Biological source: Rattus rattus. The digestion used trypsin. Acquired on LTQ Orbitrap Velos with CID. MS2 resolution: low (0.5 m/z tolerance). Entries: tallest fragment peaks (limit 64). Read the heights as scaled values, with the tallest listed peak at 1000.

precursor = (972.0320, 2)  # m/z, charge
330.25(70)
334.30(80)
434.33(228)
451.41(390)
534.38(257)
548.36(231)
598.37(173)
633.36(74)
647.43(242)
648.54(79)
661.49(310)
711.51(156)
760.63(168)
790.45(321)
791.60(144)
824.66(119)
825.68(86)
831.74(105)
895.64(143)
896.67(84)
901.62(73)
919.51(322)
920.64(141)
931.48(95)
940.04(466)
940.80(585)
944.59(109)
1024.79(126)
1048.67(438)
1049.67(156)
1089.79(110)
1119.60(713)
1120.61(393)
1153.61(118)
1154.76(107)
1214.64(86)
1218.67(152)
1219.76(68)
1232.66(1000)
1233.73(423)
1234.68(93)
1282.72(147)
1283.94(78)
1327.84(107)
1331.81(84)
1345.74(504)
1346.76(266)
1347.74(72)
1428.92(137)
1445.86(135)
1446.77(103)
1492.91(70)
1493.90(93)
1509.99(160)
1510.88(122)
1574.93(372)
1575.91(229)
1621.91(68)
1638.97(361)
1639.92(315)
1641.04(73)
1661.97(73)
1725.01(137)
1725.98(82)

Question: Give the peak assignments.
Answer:
m/z 434.33: b1
m/z 451.41: y1
m/z 548.36: b2
m/z 598.37: y2
m/z 661.49: b3
m/z 711.51: y3
m/z 790.45: b4
m/z 791.60: b4 isotope
m/z 824.66: y4
m/z 895.64: y5
m/z 896.67: y5 isotope
m/z 901.62: b5-H2O
m/z 919.51: b5
m/z 920.64: b5 isotope
m/z 1024.79: y6
m/z 1048.67: b6
m/z 1049.67: b6 isotope
m/z 1119.60: b7
m/z 1120.61: b7 isotope
m/z 1153.61: y7
m/z 1154.76: y7 isotope
m/z 1214.64: b8-H2O
m/z 1232.66: b8
m/z 1233.73: b8 isotope
m/z 1282.72: y8
m/z 1327.84: b9-H2O
m/z 1345.74: b9
m/z 1346.76: b9 isotope
m/z 1509.99: y10
m/z 1510.88: y10 isotope

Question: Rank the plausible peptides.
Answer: (+304.21)-ENLEEEAIIM(+15.99)K(+304.21) (prob. 0.99)

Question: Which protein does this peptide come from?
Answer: NADH dehydrogenase [ubiquinone] 1 alpha subcomplex subunit 13 (Yjefn3, A0ABK0LD16, Rattus norvegicus), residues 89 to 99; the same sequence is also encoded elsewhere (other genes: 2).

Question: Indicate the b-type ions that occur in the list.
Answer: b1, b2, b3, b4, b5, b6, b7, b8 and b9.

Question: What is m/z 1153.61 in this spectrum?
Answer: m/z 1153.61 is due to y7, that is, the last 7 residues (EEAIIMK), charge 1+.

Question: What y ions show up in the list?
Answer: y1, y2, y3, y4, y5, y6, y7, y8 and y10.